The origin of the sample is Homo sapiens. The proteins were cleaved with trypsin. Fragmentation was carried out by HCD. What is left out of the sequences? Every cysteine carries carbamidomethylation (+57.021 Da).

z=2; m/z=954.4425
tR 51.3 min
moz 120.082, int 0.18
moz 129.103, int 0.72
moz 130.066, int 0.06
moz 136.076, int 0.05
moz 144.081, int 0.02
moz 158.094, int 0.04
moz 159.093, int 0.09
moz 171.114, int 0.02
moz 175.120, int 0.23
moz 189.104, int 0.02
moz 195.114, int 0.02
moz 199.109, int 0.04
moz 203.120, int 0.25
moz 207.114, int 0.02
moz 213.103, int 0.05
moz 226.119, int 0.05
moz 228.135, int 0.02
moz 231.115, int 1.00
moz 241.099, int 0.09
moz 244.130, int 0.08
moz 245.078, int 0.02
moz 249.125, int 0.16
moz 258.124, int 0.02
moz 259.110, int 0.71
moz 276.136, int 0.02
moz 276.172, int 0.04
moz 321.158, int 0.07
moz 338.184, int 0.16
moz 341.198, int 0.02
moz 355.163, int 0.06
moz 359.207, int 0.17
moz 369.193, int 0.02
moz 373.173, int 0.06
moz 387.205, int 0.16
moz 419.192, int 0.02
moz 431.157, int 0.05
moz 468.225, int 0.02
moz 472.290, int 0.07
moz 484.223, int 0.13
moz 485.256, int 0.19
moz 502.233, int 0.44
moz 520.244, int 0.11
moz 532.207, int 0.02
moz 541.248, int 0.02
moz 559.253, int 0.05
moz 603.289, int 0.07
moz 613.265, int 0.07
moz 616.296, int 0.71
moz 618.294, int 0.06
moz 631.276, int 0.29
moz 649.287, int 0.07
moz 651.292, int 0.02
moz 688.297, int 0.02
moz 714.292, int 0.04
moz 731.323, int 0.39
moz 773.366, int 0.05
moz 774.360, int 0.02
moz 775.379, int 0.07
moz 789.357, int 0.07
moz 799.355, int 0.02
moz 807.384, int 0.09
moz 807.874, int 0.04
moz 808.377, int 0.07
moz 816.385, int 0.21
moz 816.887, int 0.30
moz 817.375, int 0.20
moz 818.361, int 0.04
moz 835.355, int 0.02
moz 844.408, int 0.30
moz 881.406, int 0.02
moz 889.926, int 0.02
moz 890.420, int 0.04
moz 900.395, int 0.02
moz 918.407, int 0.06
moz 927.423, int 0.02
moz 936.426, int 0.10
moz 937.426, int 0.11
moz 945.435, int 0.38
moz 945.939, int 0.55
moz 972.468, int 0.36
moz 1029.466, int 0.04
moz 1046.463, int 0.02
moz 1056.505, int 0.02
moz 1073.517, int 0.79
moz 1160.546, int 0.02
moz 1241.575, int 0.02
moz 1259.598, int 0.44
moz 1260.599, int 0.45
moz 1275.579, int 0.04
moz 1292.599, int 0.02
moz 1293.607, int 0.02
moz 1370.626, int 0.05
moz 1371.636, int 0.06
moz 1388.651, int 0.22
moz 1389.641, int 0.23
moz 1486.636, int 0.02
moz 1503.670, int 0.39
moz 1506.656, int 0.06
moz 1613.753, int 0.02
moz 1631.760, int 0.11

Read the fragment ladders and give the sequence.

The neutral mass of the precursor (m/z 954.4425, 2+) is 1906.870 Da.

y ions read from the C-terminal end; the starting point is water plus a proton (19.018):
y1 175.120: +156.102 = R
y2 338.184: +163.064 = Y
y3 485.256: +147.072 = F
y4 616.296: +131.040 = M
y5 731.323: +115.027 = D
y6 844.408: +113.085 = L/I
y7 972.468: +128.060 = Q
y8 1073.517: +101.049 = T
y9 1259.598: +186.081 = W
y10 1388.651: +129.053 = E
y11 1503.670: +115.019 = D
y12 1631.760: +128.090 = K
The gap from the last y ion to the whole peptide (MH+) is 276.12, which corresponds to a gap that could be E + F

Starting from a proton (1.007), the b series reads from the N-terminus:
b? 520.244: +519.237 = an unassigned stretch
b? 649.287: +129.043 = E
b? 1292.599: +643.312 = an unassigned stretch

Reading, N- to C-terminus: <276.12>KDEWTQLDMFYR (unresolved stretches are given as masses). Leu and Ile weigh the same, so both are written L.

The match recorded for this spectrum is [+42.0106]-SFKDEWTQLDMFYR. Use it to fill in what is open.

276.12 = [+42.0106]-SF (calculated 276.111)
Total: 1906.856 Da calculated, 1906.870 Da from the precursor.

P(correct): 99%
Matched peaks:
mz,ion
175.120,y1
338.184,y2
485.256,y3
616.296,y4
731.323,y5
844.408,y6
972.468,y7
1073.517,y8
1259.598,y9
1388.651,y10
1503.670,y11
1631.760,y12
816.385,y12++
889.926,y13++
520.244,b4
649.287,b5
1292.599,b10
158.094,y1-NH3
321.158,y2-NH3
468.225,y3-NH3
714.292,y5-NH3
1241.575,y9-H2O
1370.626,y10-H2O
1486.636,y11-NH3
1613.753,y12-H2O
807.384,y12-H2O++
807.874,y12-NH3++
881.406,y13-NH3++
259.110,b2-H2O
387.205,b3-H2O
502.233,b4-H2O
631.276,b5-H2O
918.407,b7-H2O
1046.463,b8-H2O
249.125,a2
945.435,prec-H2O++
244.130,KD internal
245.078,DE internal
276.172,FK internal
355.163,KDE-H2O internal
373.173,KDE internal
431.157,DEW internal
532.207,DEWT internal
559.253,KDEW internal
120.082,Imm-F
136.076,Imm-Y
159.093,Imm-W
808.377,y12-NH3++ isotope
816.887,y12++ isotope
890.420,y13++ isotope
945.939,prec-H2O++ isotope
1260.599,y9 isotope
1293.607,b10 isotope
1371.636,y10-H2O isotope